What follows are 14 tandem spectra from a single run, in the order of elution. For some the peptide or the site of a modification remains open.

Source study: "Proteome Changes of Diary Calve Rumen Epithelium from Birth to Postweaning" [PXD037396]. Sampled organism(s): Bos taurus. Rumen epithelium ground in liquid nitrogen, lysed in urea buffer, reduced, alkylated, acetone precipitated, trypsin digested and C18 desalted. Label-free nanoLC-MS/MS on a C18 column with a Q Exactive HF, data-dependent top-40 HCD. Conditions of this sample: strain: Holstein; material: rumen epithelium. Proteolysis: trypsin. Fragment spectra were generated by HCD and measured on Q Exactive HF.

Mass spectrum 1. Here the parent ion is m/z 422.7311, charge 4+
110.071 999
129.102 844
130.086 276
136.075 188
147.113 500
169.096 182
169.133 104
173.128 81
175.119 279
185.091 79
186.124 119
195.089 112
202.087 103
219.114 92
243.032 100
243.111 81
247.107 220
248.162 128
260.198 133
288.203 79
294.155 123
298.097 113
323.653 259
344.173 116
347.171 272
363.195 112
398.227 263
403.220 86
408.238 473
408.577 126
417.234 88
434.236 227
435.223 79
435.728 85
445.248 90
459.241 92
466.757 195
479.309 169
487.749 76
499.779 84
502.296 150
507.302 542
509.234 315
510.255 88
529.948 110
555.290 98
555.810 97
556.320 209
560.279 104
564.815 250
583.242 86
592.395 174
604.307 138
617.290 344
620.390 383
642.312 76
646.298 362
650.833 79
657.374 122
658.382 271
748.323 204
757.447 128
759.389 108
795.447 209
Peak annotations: no assignments
Best candidate: no confident match

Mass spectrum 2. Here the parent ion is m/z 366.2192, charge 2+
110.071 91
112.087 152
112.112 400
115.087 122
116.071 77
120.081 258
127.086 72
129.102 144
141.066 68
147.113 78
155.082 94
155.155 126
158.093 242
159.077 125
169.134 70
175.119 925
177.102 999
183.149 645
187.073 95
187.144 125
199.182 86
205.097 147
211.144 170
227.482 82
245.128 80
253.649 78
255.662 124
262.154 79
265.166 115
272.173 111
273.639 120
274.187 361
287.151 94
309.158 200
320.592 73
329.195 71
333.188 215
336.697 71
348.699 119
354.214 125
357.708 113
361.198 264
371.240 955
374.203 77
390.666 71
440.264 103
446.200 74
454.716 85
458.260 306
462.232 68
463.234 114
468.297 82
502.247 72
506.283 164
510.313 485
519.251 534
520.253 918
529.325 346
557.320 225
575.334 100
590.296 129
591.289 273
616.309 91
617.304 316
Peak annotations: no assignments
Best candidate: unassigned

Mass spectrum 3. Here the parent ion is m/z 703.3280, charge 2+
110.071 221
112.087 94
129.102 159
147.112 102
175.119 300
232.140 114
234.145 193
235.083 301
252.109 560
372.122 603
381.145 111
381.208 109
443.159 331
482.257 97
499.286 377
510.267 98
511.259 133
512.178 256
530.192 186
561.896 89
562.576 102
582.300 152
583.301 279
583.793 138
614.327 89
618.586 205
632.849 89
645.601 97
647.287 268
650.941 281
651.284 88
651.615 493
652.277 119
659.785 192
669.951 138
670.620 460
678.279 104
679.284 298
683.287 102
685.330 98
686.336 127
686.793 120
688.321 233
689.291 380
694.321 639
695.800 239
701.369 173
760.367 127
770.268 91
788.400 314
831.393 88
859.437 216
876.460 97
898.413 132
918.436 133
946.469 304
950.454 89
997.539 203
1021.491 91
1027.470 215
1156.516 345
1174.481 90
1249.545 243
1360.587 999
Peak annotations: no assignments
Best candidate: unknown

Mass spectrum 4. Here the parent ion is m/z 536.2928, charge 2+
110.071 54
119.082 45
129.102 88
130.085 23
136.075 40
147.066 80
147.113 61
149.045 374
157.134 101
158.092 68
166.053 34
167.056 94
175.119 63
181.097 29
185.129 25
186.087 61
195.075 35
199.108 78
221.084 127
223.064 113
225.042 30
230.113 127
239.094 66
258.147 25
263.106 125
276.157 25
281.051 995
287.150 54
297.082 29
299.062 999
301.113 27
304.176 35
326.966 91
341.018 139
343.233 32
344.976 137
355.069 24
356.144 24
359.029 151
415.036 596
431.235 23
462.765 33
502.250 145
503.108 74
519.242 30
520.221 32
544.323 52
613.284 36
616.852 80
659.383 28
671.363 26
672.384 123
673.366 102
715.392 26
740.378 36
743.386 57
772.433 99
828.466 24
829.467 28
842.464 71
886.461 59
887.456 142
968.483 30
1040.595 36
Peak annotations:
y1	147.113
y2	276.157
y4	502.250
y6	743.386
y7	842.464
b2	230.113
y1-H2O	129.102
y1-NH3	130.085
y2-H2O	258.147
y5-NH3	613.284
Best candidate: TQVLQPEEK [65%]; alternatively other [35%]
Apparently also in the isolation window: NADVELQQR, charge 2, m/z 536.77; its peaks: y1 175.119, b2 186.087, b3 301.113, y3 431.235, y4 544.323, y5 673.366, y6 772.433, y7 887.456

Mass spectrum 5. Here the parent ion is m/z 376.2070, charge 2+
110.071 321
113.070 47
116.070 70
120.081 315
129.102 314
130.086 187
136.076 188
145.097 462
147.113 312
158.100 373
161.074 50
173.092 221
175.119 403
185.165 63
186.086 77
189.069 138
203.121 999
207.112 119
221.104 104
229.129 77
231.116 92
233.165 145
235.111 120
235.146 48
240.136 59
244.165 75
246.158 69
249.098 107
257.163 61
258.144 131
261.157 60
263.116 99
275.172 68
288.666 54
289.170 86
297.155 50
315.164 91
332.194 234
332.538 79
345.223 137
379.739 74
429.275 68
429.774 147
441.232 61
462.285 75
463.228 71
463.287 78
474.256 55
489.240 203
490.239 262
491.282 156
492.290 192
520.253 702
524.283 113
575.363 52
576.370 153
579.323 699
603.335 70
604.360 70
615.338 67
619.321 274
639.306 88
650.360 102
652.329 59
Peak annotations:
y1	175.119
y2	246.158
y3	345.223
y4	492.290
y5	579.323
y6	650.360
b2	173.092
y2-NH3	229.129
a2	145.097
imm F	120.081
Best candidate: TASFVAR [95%]
Modifications: none
Precursor error: -4.0 ppm
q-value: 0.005
Order not shown by the fragments: none

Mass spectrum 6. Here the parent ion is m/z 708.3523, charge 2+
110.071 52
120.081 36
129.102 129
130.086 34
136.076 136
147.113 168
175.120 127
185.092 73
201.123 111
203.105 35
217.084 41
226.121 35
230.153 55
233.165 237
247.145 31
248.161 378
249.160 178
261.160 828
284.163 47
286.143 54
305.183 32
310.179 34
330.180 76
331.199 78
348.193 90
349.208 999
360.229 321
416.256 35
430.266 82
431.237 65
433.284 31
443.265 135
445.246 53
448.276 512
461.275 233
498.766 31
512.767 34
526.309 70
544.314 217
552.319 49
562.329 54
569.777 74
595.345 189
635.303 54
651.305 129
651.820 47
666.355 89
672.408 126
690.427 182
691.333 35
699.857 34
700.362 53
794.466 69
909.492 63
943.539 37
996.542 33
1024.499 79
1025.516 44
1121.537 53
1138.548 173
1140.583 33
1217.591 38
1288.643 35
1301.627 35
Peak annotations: no assignments
Best candidate: no peptide assigned

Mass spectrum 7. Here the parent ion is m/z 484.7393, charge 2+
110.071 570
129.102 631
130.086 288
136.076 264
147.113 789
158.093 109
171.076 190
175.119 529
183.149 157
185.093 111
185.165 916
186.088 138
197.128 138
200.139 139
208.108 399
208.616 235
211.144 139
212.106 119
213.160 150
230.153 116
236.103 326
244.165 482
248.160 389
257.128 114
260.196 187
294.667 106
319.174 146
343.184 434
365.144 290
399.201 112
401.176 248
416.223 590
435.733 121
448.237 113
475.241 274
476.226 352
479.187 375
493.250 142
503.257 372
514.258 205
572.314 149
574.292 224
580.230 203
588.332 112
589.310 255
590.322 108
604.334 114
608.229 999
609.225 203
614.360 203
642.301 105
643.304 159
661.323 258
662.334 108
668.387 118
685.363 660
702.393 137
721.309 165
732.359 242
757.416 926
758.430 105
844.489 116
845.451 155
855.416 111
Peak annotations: no assignments
Best candidate: none found

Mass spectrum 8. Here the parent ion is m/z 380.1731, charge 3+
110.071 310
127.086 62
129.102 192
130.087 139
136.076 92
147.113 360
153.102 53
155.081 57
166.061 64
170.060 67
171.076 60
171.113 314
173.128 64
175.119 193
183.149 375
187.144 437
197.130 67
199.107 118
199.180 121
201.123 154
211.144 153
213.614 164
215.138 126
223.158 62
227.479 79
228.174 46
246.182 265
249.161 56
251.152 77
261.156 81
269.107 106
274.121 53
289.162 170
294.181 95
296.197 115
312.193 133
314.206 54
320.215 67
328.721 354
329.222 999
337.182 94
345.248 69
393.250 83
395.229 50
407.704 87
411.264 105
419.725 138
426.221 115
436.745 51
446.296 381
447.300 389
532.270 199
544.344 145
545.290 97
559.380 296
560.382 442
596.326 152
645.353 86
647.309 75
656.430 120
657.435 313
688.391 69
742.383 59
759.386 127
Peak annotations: no assignments
Best candidate: not identified

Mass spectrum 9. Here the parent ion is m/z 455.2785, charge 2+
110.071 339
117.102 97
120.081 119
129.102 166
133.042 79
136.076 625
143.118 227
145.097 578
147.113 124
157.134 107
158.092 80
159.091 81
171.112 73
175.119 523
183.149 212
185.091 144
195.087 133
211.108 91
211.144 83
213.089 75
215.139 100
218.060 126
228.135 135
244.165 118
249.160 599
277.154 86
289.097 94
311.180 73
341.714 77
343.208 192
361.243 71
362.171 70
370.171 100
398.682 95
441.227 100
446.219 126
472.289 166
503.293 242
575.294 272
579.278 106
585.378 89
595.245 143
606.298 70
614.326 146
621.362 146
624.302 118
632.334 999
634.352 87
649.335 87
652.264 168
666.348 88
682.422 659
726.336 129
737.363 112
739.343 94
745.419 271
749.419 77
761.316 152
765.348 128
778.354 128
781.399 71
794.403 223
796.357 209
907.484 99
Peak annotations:
y1	175.119
y4	472.289
y5	585.378
y6	682.422
y6^2	341.714
b2	228.135
y1-NH3	158.092
b2-NH3	211.108
b6-NH3	621.362
Best candidate: VQPIVTPR [65%]; alternatively other [35%]

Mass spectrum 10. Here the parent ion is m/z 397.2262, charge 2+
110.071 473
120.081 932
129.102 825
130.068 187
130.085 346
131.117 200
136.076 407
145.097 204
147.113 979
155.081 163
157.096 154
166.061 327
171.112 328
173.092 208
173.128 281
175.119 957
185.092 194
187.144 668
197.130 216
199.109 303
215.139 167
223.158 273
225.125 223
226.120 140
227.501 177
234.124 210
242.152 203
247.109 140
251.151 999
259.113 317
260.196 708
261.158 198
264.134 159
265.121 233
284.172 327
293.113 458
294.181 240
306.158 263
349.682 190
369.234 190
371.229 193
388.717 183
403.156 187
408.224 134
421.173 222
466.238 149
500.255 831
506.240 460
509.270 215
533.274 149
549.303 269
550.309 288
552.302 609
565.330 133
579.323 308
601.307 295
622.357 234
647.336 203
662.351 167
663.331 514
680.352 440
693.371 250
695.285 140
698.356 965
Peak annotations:
y1	147.113
y2	294.181
y4	466.238
y5	579.323
y6	680.352
b2	215.139
b6	647.336
y1-H2O	129.102
y1-NH3	130.085
y6-H2O	662.351
y6-NH3	663.331
b2-H2O	197.130
a2	187.144
p-NH3^2	388.717
imm F	120.081
Best candidate: ITLGDFK [65%]; alternatively other [35%]

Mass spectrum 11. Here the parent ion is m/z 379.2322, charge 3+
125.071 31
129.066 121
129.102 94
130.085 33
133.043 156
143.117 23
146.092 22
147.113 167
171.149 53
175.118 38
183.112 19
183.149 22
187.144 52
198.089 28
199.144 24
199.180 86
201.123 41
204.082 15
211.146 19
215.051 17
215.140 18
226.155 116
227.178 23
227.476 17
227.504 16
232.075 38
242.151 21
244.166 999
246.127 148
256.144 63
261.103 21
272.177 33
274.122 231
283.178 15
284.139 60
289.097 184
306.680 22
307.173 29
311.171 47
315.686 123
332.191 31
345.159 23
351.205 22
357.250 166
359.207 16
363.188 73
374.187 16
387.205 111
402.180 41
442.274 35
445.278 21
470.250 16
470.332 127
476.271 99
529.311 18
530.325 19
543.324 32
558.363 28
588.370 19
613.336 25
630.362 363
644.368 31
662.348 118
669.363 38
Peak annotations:
y1	147.113
b2^2	129.102
b5	530.325
b7	644.368
y1-NH3	130.085
Best candidate: KKVSSGGVFVK [30%]; alternatively other [70%]

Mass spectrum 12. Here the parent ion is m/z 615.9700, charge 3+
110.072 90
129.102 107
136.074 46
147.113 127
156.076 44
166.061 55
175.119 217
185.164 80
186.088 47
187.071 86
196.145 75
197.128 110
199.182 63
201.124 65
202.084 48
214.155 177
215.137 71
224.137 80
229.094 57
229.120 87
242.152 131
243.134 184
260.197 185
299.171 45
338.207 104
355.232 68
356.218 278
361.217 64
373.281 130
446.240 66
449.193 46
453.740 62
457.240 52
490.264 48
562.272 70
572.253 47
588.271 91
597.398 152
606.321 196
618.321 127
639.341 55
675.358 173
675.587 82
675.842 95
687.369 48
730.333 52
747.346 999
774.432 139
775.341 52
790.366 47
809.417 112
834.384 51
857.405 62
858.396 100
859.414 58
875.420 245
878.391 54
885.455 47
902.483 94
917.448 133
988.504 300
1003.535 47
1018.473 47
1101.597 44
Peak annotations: no assignments
Best candidate: none found
Seems to contain ions of: QLLQEQESVR, charge 2, m/z 615.33; its peaks: y1 175.119, b2 242.152, b3 355.232, y3 361.217, y4 490.264, y5 618.321, y7 875.420, y8 988.504, y9 1101.597

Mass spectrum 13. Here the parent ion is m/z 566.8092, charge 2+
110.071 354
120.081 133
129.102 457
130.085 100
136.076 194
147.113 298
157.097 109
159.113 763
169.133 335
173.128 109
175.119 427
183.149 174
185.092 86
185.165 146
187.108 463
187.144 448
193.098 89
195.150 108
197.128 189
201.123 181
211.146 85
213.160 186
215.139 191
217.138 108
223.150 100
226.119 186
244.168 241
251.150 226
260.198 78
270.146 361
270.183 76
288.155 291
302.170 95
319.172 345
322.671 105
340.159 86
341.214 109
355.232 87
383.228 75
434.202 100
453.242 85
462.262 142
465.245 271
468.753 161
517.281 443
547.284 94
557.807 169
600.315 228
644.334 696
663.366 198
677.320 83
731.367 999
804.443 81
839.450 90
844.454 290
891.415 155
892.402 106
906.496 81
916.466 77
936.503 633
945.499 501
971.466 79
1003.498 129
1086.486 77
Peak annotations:
y1	175.119
y3	319.172
y4	434.202
y5	547.284
y6	644.334
y6^2	322.671
y7	731.367
y8	844.454
y9	945.499
b2	187.108
b3	288.155
b3-H2O	270.146
b4-H2O	383.228
a2	159.113
TIS internal	302.170
Best candidate: SVTISPLDSGR via the M+1 peak [90%]
Modifications: none
Order not shown by the fragments: S1-V2, S9-G10

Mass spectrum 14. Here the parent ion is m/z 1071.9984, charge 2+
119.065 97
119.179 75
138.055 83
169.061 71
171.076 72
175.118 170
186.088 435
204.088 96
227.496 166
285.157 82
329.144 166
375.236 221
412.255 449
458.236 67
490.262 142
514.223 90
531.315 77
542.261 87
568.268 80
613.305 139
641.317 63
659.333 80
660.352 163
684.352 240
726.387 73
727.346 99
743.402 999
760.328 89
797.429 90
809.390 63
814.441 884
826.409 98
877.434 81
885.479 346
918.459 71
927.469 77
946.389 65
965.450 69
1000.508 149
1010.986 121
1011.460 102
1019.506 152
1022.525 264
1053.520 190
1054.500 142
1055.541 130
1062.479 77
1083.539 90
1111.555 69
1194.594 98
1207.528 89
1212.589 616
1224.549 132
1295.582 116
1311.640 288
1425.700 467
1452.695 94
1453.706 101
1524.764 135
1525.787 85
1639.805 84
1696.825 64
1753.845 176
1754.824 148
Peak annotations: no assignments
Best candidate: no reliable match